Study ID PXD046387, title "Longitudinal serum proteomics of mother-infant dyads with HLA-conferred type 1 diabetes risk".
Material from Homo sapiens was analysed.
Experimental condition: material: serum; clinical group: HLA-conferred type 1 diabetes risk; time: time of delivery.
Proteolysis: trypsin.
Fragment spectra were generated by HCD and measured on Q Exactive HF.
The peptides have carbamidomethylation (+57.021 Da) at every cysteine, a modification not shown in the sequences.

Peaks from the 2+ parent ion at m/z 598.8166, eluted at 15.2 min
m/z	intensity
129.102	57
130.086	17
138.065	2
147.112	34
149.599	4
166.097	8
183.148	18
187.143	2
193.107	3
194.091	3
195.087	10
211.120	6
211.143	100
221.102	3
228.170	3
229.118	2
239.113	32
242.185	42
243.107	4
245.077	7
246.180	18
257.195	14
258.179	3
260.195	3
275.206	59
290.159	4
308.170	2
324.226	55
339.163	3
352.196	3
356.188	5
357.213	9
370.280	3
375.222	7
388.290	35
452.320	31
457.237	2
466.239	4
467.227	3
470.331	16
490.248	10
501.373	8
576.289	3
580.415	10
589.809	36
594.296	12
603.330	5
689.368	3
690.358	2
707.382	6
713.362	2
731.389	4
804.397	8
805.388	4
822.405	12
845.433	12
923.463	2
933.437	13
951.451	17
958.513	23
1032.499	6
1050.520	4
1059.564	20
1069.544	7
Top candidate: HTLNQIDEVK (99%)
Modified residues: none
Formula: C51H85N15O18
Theoretical neutral mass: 1195.6197 Da
Precursor mass error: -0.9 ppm
Share of listed intensity explained: 46%
Bonds covered: 9 of 9
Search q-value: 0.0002
Source protein: Alpha-2-HS-glycoprotein (AHSG, P02765)
Taxon: Homo sapiens
Observed mass: 1195.619 Da
Stretches of unproven order: none
Assigned peaks:
129.102 → y1-H2O
589.809 → precursor-H2O++
147.112 → y1
239.113 → b2
958.513 → y8
1059.564 → y9
246.180 → y2
951.451 → b8
130.086 → y1-NH3
933.437 → b8-H2O
822.405 → b7
594.296 → b5
845.433 → y7
490.248 → y4
357.213 → y3-H2O
804.397 → b7-H2O
375.222 → y3
707.382 → b6
1032.499 → b9-H2O
211.120 → a2
356.188 → internal LNQ
603.330 → y5
731.389 → y6
466.239 → b4
805.388 → b7-NH3
1050.520 → b9
689.368 → b6-H2O
576.289 → b5-H2O
221.102 → b2-H2O
467.227 → b8-H2O++
228.170 → y2-H2O
352.196 → b3
690.358 → b6-NH3
457.237 → internal TLNQ